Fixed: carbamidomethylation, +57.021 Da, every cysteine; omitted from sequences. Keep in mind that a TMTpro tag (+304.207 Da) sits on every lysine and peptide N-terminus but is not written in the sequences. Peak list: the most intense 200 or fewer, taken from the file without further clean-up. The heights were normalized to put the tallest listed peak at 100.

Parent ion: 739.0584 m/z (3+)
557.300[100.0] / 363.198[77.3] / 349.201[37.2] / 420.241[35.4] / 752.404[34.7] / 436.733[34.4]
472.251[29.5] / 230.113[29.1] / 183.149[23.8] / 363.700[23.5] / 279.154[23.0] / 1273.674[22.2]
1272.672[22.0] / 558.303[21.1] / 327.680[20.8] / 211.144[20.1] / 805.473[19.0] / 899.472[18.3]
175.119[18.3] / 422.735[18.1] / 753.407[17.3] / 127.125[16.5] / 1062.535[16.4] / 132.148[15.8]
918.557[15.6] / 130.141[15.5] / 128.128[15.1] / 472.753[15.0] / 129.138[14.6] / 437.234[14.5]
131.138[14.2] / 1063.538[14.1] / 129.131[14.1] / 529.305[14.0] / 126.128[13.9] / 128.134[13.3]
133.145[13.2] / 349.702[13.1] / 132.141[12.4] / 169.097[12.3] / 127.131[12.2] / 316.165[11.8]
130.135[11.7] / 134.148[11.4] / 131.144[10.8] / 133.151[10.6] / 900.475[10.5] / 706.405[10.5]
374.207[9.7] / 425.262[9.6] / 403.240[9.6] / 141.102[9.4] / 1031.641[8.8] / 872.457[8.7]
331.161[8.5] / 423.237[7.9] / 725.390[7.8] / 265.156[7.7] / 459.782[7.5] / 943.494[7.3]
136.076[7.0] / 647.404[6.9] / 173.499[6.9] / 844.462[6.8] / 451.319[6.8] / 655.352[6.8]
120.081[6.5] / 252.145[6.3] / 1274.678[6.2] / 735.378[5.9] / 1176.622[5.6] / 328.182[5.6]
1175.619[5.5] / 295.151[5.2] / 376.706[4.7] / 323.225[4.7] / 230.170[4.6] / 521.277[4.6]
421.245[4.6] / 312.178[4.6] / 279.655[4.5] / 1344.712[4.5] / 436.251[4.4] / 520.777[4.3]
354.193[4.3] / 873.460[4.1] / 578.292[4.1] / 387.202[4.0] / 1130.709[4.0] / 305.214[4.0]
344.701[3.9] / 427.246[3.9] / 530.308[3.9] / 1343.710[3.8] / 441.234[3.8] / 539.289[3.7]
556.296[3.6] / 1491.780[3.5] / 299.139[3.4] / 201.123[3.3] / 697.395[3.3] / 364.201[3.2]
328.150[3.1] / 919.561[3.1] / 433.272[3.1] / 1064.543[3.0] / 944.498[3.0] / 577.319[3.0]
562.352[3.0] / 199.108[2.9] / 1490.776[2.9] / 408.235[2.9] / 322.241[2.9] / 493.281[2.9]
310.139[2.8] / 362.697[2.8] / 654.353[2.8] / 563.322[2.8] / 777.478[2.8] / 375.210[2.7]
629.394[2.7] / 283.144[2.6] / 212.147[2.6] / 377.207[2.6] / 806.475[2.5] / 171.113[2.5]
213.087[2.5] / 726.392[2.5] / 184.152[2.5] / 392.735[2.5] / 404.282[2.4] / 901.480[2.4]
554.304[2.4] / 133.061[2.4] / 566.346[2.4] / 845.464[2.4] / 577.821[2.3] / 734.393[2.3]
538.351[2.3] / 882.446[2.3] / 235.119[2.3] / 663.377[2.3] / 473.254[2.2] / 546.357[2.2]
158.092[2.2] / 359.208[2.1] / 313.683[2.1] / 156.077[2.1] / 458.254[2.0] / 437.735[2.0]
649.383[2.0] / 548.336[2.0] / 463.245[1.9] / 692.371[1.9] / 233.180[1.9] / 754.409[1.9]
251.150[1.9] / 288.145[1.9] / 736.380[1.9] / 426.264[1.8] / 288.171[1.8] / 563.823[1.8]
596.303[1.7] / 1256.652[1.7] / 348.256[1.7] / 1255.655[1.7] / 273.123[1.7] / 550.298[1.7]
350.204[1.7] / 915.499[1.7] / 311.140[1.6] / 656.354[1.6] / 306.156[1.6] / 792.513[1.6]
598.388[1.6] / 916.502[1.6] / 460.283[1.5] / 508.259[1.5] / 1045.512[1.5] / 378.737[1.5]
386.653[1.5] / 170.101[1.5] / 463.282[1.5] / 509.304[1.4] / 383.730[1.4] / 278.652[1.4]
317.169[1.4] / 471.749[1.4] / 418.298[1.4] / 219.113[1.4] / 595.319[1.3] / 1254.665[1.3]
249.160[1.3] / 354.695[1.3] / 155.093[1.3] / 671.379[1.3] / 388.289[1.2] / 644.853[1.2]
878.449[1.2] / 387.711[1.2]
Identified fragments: 175.119 y1; 312.178 y2; 425.262 y3; 554.304 y4; 655.352 y5; 752.404 y6; 376.706 y6^2; 899.472 y7; 1062.535 y8; 1175.619 y9; 1272.672 y10; 1343.710 y11; 1490.776 y12; 521.277 y13^3; 420.241 b1; 557.300 b2; 279.154 b2^2; 654.353 b3; 327.680 b3^2; 725.390 b4; 363.198 b4^2; 872.457 b5; 436.733 b5^2; 943.494 b6; 472.251 b6^2; 520.777 b7^2; 577.319 b8^2; 158.092 y1-NH3; 295.151 y2-NH3; 408.235 y3-NH3; 734.393 y6-H2O; 735.378 y6-NH3; 882.446 y7-NH3; 441.234 y7-H2O^2; 1045.512 y8-NH3; 1254.665 y10-H2O; 1255.655 y10-NH3; 539.289 b2-H2O; 354.193 b4-H2O^2; 463.245 b6-H2O^2; 529.305 a2; 697.395 a4; 844.462 a5; 915.499 a6; 141.102 internal-PA-CO; 169.097 internal-PA; 171.113 internal-PT-CO; 183.149 internal-PL-CO; 199.108 internal-PT; 211.144 internal-PL; 219.113 internal-AF; 235.119 internal-HP; 251.150 internal-LH; 283.144 internal-YF-CO; 306.156 internal-HPA; 310.139 internal-PTE-H2O; 311.140 internal-YF; 316.165 internal-PAF; 328.150 internal-PTE; 374.207 internal-PLY; 387.202 internal-PAFA; 578.292 internal-PTELH; 120.081 F immonium; 136.076 Y immonium; 305.214 tag ion; 126.128 reporter; 127.125 reporter; 127.131 reporter; 128.128 reporter; 128.134 reporter; 129.131 reporter; 129.138 reporter; 130.135 reporter; 130.141 reporter; 131.138 reporter; 131.144 reporter; 132.141 reporter; 132.148 reporter; 133.145 reporter; 133.151 reporter; 134.148 reporter; 170.101 internal-PA+i; 184.152 internal-PL-CO+i; 212.147 internal-PL+i; 279.655 b2^2+i; 317.169 internal-PAF+i; 328.182 b3^2+i; 354.695 b4-H2O^2+i; 363.700 b4^2+i; 364.201 b4^2+2i; 375.210 internal-PLY+i; 377.207 y6^2+i; 421.245 b1+i; 426.264 y3+i; 437.234 b5^2+i; 437.735 b5^2+2i; 472.753 b6^2+i; 473.254 b6^2+2i; 530.308 a2+i; 558.303 b2+i; 577.821 b8^2+i; 656.354 y5+i; 726.392 b4+i; 736.380 y6-NH3+i; 753.407 y6+i; 754.409 y6+2i; 845.464 a5+i; 873.460 b5+i; 900.475 y7+i; 901.480 y7+2i; 916.502 a6+i; 944.498 b6+i; 1063.538 y8+i; 1064.543 y8+2i; 1176.622 y9+i; 1256.652 y10-NH3+i; 1273.674 y10+i; 1274.678 y10+2i; 1344.712 y11+i; 1491.780 y12+i
Top candidate: DHPAFAPLYFPTELHR
P(correct): 99%
Monoisotopic mass: 2214.1547 Da
Bond coverage: 15 of 15
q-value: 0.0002
Protein match: Heme oxygenase 2 (Hmox2, P23711)
Protein positions: 89-104
Protein's organism: Rattus norvegicus
Observed mass: 2214.153 Da
Order taken from the database: none

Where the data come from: The sample was prepared from Rattus norvegicus. Sample conditions: material: whole brain. Digestion enzyme: trypsin. MS2 spectra: HCD, acquired on Orbitrap Fusion.